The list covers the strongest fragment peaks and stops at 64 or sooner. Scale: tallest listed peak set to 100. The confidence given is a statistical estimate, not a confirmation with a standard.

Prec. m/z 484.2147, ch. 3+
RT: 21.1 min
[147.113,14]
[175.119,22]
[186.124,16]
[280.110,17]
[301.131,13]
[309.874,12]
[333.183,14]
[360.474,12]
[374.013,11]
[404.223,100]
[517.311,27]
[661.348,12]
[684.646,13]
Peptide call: YHQGQC[Carbamidomethyl]C[Carbamidomethyl]IAASR
Conf.: 90%
Modifications: carbamidomethylation on C6 and carbamidomethylation on C7 | Calculated monoisotopic mass: 1449.6242 Da | Intensity explained: 62% | Taxon: Homo sapiens | Termini: one end was not made by the enzyme
Peak identities: 175.119 [y1+] | 301.131 [b2+] | 333.183 [y3+] | 404.223 [y4+] | 517.311 [y5+]

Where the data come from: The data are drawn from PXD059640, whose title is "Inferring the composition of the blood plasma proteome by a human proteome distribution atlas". The sample was obtained from Homo sapiens. Peptides were produced with trypsin as the protease. These are HCD spectra acquired on Q Exactive.